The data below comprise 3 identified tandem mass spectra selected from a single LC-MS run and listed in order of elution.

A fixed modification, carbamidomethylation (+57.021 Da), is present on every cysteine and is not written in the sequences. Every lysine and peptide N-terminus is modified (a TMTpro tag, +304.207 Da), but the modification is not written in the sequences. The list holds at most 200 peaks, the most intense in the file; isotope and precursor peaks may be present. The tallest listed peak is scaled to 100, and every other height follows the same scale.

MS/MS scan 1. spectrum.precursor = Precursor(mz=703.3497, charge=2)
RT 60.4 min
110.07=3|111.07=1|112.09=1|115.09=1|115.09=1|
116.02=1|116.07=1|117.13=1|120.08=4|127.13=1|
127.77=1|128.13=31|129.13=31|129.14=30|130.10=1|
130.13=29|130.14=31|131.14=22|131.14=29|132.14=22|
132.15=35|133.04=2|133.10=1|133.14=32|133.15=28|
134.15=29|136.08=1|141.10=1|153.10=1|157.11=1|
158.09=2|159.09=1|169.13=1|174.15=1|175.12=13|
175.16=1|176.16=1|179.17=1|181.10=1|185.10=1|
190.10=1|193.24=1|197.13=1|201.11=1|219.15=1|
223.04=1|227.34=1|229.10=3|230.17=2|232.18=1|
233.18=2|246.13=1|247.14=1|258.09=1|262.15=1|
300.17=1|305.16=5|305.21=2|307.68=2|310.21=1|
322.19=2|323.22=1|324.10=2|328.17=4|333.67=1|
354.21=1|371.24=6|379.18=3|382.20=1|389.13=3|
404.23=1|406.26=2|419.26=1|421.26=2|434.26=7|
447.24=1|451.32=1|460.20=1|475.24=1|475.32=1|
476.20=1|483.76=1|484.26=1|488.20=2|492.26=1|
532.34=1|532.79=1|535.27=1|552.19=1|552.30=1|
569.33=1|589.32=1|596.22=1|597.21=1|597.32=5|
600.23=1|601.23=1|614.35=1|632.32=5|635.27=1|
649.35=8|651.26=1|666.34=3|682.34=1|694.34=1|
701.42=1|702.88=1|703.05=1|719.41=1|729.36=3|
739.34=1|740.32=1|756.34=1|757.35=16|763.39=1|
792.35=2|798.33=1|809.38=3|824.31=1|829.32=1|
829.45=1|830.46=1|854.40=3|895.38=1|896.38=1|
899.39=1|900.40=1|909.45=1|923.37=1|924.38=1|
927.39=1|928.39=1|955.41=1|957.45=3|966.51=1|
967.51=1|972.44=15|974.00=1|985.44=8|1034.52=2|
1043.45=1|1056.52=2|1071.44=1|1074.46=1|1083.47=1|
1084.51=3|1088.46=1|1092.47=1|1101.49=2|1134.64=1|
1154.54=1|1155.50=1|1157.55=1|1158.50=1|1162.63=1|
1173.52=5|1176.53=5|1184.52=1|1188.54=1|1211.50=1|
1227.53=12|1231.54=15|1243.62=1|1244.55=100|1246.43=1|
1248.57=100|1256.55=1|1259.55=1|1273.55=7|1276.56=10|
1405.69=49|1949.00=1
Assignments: [(175.12, "y(1) +R"), (322.19, "y(2) +F"), (421.26, "y(3) +V"), (552.30, "y(4) +M"), (649.35, "y(5) +P"), (809.38, "y(6) +C"), (972.44, "y(7) +Y"), (434.26, "b(1) +E"), (597.32, "b(2) +Y"), (757.35, "b(3) +C"), (854.40, "b(4) +P"), (985.44, "b(5) +M"), (1084.51, "b(6) +V"), (157.11, "y(1)-H2O"), (158.09, "y(1)-NH3"), (305.16, "y(2)-NH3"), (404.23, "y(3)-NH3"), (535.27, "y(4)-NH3"), (632.32, "y(5)-NH3"), (792.35, "y(6)-NH3"), (955.41, "y(7)-NH3"), (739.34, "b(3)-H2O"), (406.26, "a(1)"), (569.33, "a(2)"), (729.36, "a(3)"), (957.45, "a(5)"), (1056.52, "a(6)"), (694.34, "parent-H2O 2+"), (1405.69, "parent"), (328.17, "internal-PMV"), (389.13, "internal-CPM"), (475.24, "internal-PMVF"), (488.20, "internal-CPMV"), (552.19, "internal-YCPM"), (112.09, "imm R-NH3"), (120.08, "imm F"), (133.04, "imm C(cam)"), (136.08, "imm Y"), (305.21, "cleaved tag"), (127.13, "reporter ion"), (128.13, "reporter ion"), (129.13, "reporter ion"), (129.14, "reporter ion"), (130.13, "reporter ion"), (130.14, "reporter ion"), (131.14, "reporter ion"), (131.14, "reporter ion"), (132.14, "reporter ion"), (132.15, "reporter ion"), (133.14, "reporter ion"), (133.15, "reporter ion"), (134.15, "reporter ion")]
Proposed peptide: EYCPMVFR [high, 99%]

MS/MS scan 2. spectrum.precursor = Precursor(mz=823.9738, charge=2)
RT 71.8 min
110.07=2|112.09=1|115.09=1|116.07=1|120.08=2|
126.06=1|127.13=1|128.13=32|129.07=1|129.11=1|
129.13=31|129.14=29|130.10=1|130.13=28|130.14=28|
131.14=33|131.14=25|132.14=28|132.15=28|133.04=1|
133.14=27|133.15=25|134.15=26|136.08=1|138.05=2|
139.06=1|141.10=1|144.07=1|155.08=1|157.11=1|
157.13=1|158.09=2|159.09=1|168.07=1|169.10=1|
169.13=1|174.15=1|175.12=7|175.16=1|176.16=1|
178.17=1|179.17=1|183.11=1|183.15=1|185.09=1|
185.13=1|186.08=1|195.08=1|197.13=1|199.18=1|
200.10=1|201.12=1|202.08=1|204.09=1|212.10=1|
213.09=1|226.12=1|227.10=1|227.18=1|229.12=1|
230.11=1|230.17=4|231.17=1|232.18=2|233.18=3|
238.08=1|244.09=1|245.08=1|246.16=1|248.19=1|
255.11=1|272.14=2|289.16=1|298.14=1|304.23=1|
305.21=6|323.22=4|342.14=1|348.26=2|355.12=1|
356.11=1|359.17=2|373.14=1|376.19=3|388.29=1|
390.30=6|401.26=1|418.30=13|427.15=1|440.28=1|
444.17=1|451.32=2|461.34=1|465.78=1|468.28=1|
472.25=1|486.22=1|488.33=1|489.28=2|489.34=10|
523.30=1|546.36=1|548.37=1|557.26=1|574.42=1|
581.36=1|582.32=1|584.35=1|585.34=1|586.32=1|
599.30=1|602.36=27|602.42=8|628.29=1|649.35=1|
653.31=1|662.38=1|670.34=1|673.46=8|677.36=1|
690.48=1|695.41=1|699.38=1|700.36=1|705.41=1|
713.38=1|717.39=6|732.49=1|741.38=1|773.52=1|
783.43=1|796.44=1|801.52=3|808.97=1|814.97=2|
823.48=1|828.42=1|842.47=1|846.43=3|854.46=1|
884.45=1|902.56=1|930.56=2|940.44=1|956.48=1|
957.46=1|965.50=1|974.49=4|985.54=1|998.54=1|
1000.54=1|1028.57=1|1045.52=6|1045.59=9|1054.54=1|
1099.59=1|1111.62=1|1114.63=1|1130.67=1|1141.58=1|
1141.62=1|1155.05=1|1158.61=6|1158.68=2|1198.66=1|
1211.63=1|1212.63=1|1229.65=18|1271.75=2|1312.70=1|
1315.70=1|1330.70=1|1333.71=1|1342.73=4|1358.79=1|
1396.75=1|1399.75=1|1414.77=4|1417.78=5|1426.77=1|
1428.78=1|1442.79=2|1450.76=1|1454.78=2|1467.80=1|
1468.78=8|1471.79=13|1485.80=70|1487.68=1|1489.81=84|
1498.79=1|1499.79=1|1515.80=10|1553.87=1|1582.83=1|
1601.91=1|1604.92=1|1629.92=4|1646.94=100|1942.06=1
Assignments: [(175.12, "y(1) +R"), (289.16, "y(2) +N"), (376.19, "y(3) +S"), (489.28, "y(4) +I"), (602.36, "y(5) +L"), (717.39, "y(6) +D"), (846.43, "y(7) +E"), (974.49, "y(8) +Q"), (1045.52, "y(9) +A"), (1158.61, "y(10) +L"), (1229.65, "y(11) +A"), (418.30, "b(1) +L"), (489.34, "b(2) +A"), (602.42, "b(3) +L"), (673.46, "b(4) +A"), (801.52, "b(5) +Q"), (930.56, "b(6) +E"), (1045.59, "b(7) +D"), (1271.75, "b(9) +LI"), (1358.79, "b(10) +S"), (157.11, "y(1)-H2O"), (158.09, "y(1)-NH3"), (272.14, "y(2)-NH3"), (359.17, "y(3)-NH3"), (472.25, "y(4)-NH3"), (584.35, "y(5)-H2O"), (585.34, "y(5)-NH3"), (699.38, "y(6)-H2O"), (700.36, "y(6)-NH3"), (828.42, "y(7)-H2O"), (956.48, "y(8)-H2O"), (957.46, "y(8)-NH3"), (1141.58, "y(10)-NH3"), (1211.63, "y(11)-H2O"), (1212.63, "y(11)-NH3"), (390.30, "a(1)"), (461.34, "a(2)"), (574.42, "a(3)"), (773.52, "a(5)"), (902.56, "a(6)"), (814.97, "parent-H2O 2+"), (1646.94, "parent"), (355.12, "internal-QED-H2O"), (373.14, "internal-QED"), (444.17, "internal-AQED"), (486.22, "internal-QEDL"), (112.09, "imm R-NH3"), (129.11, "imm R"), (305.21, "cleaved tag"), (127.13, "reporter ion"), (128.13, "reporter ion"), (129.13, "reporter ion"), (129.14, "reporter ion"), (130.13, "reporter ion"), (130.14, "reporter ion"), (131.14, "reporter ion"), (131.14, "reporter ion"), (132.14, "reporter ion"), (132.15, "reporter ion"), (133.14, "reporter ion"), (133.15, "reporter ion"), (134.15, "reporter ion")]
Proposed peptide: LALAQEDLISNR [high, 99%]

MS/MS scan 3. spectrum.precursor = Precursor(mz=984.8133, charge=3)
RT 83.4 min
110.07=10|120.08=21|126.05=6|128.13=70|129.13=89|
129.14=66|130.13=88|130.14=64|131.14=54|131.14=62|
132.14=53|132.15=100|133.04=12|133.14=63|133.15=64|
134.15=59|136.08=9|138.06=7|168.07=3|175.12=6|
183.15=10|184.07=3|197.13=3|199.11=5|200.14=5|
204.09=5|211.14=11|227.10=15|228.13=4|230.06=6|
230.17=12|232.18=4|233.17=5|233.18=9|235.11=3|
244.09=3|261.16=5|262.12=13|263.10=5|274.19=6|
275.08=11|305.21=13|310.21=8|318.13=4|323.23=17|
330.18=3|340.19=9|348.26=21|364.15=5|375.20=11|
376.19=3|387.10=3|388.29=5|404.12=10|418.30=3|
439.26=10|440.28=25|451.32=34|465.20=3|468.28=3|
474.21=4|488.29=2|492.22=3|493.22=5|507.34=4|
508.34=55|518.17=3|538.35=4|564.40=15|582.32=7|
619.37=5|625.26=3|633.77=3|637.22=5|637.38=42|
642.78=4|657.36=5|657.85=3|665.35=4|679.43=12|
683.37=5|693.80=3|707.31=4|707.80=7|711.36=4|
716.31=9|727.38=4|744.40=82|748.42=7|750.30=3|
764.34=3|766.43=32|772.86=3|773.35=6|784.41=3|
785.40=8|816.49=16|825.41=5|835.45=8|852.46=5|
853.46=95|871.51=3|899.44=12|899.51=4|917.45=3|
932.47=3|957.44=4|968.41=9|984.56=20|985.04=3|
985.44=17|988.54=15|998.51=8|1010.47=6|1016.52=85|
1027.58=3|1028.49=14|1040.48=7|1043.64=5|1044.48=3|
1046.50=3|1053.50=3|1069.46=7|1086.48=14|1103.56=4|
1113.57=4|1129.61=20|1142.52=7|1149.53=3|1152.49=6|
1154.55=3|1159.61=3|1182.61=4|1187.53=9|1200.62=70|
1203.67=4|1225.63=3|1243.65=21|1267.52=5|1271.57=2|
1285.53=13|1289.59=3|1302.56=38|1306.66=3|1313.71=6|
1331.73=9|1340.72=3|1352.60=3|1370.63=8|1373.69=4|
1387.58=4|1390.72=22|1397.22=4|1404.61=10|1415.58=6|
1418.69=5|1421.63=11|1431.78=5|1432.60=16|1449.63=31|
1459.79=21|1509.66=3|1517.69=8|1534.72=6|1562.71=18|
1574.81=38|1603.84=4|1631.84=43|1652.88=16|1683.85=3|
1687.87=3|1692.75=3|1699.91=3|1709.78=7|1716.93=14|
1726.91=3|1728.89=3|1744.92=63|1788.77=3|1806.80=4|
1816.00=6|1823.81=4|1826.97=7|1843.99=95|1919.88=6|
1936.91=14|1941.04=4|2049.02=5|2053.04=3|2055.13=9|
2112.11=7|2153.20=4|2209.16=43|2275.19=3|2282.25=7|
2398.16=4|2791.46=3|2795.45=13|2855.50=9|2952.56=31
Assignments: [(451.32, "y(1) +K"), (508.34, "y(2) +G"), (637.38, "y(3) +E"), (766.43, "y(4) +E"), (853.46, "y(5) +S"), (1016.52, "y(6) +Y"), (1129.61, "y(7) +L"), (1243.65, "y(8) +N"), (1390.72, "y(9) +F"), (1086.48, "b(6)"), (1187.53, "b(7) +T"), (1302.56, "b(8) +D"), (1449.63, "b(9) +F"), (1562.71, "b(10) +I"), (1709.78, "b(11) +F"), (1823.81, "b(12) +N"), (1936.91, "b(13) +L"), (619.37, "y(3)-H2O"), (748.42, "y(4)-H2O"), (375.20, "y(4)-NH3 2+"), (835.45, "y(5)-H2O"), (998.51, "y(6)-H2O"), (1225.63, "y(8)-H2O"), (1373.69, "y(9)-NH3"), (968.41, "b(5)-NH3"), (1069.46, "b(6)-NH3"), (1285.53, "b(8)-NH3"), (1432.60, "b(9)-NH3"), (1692.75, "b(11)-NH3"), (1806.80, "b(12)-NH3"), (1919.88, "b(13)-NH3"), (1421.63, "a(9)"), (1534.72, "a(10)"), (318.13, "internal-TTD"), (364.15, "internal-TDF"), (376.19, "internal-DFI"), (465.20, "internal-TTDF"), (488.29, "internal-IFNL"), (120.08, "imm F"), (133.04, "imm C(cam)"), (136.08, "imm Y"), (305.21, "cleaved tag"), (128.13, "reporter ion"), (129.13, "reporter ion"), (129.14, "reporter ion"), (130.13, "reporter ion"), (130.14, "reporter ion"), (131.14, "reporter ion"), (131.14, "reporter ion"), (132.14, "reporter ion"), (132.15, "reporter ion"), (133.14, "reporter ion"), (133.15, "reporter ion"), (134.15, "reporter ion")]
Proposed peptide: CNENYTTDFIFNLYSEEGK [high, 99%]

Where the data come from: The sample was obtained from Rattus norvegicus. Sample conditions: material: hippocampus; time: aged (70 weeks old at start); tmt mix: ethanol gavage and water gavage rats; fraction: 2. Protein cleavage by trypsin. Data acquired on Q Exactive HF.